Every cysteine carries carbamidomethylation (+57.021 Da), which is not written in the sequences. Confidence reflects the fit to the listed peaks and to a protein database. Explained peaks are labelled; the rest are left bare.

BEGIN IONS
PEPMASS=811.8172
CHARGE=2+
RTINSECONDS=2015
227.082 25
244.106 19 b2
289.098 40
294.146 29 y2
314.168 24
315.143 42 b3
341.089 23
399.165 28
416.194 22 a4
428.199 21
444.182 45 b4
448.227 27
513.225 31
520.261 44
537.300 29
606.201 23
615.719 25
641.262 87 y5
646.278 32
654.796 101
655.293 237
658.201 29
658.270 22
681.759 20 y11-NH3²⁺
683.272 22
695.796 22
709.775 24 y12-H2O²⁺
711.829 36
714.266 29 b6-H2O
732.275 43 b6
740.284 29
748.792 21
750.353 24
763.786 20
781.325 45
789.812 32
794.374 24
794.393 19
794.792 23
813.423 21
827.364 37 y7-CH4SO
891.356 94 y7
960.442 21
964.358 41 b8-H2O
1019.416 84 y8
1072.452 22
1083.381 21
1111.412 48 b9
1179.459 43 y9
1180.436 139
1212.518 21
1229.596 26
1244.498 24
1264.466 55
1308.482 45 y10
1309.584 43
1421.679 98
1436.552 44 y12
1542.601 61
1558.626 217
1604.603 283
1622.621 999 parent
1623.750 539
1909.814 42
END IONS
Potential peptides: {"WGAECQSYEMSM(ox)K": 0.90, "WGAECQSYEM(ox)SMK": 0.10}
The doubt is over which residue is modified.
Mods: oxidation on M12
Formula: C67H99N17O24S3
Theoretical neutral mass: 1621.6211 Da
Backbone bonds with an ion: 9 of 12
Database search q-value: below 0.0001
Precursor neutral mass: 1621.620 Da
Residues whose order the peaks leave open: S7-Y8, M10-S11, M12-K13

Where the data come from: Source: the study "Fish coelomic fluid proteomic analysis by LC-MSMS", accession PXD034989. Protease for the digest: trypsin. Instrument of acquisition: timsTOF Pro.